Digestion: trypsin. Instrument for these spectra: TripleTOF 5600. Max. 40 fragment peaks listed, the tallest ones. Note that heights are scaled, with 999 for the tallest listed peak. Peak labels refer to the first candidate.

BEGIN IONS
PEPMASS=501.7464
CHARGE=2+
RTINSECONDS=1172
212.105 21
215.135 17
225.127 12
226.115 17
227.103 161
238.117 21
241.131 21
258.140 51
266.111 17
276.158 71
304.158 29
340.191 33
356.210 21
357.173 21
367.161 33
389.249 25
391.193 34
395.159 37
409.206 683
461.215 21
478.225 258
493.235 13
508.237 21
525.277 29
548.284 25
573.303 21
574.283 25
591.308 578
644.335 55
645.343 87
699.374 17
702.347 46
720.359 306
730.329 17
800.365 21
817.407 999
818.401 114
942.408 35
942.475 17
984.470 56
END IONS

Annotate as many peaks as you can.
817.407 [y7] | 409.206 [y7 2+] | 591.308 [y5] | 720.359 [y6] | 478.225 [y4] | 227.103 [internal PE] | 702.347 [y6-H2O] | 395.159 [b4-NH3] | 391.193 [y3] | 304.158 [y2] | 574.283 [y5-NH3] | 800.365 [y7-NH3] | 212.105 [internal NP] | 573.303 [y5-H2O] | 508.237 [b5-NH3] | 266.111 [b3-NH3] | 493.235 [p-NH3 2+]

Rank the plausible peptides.
ANPELSSER
ID confidence: near certain, 99%